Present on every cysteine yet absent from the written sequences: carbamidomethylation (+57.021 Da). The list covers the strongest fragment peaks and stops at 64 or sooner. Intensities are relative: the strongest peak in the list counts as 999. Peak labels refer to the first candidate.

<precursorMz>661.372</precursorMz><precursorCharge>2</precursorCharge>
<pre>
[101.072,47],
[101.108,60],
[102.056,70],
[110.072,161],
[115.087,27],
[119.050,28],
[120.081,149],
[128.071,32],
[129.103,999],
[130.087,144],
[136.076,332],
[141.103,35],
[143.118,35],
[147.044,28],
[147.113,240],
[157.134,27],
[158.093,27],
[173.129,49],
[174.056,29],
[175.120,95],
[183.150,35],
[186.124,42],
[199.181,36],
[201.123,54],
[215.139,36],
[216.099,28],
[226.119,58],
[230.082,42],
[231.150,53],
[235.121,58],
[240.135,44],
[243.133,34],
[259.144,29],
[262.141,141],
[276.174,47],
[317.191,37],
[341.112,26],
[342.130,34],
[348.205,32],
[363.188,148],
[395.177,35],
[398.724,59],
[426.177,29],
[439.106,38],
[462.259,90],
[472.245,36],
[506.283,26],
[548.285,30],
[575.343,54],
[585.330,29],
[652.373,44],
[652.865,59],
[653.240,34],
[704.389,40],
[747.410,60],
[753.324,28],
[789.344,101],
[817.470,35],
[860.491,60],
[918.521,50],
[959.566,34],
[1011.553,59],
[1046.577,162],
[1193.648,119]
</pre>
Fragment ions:
y1: 147.113
y2: 262.141
y3: 363.188
y4: 462.259
y5: 575.343
y6: 704.389
y7: 817.470
y8: 918.521
y10: 1046.577
y11: 1193.648
b2: 276.174
b7: 747.410
b8: 860.491
b9: 959.566
y1-H2O: 129.103
y1-NH3: 130.087
b2-NH3: 259.144
a1: 101.108
precursor-H2O++: 652.373
precursor-NH3++: 652.865
Imm-E: 102.056
Imm-F: 120.081
Putative peptide: KFGATLEIVTDK, almost certain
Modifications: none
Elemental formula: C60H100N14O19
Intensity explained: 57%
Bond coverage: 10 of 11
Protein match: Eukaryotic peptide chain release factor subunit 1 (ETF1, P62495)
Protein positions: 384-395
Species: Homo sapiens
Residues the ladder does not order: G3-A4

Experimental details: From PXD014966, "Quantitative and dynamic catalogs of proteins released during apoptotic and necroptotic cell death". Sample source (organism): Homo sapiens. The sample: time: 7 h; method: label-free. The peptides result from digestion with trypsin. Fragmentation technique: HCD.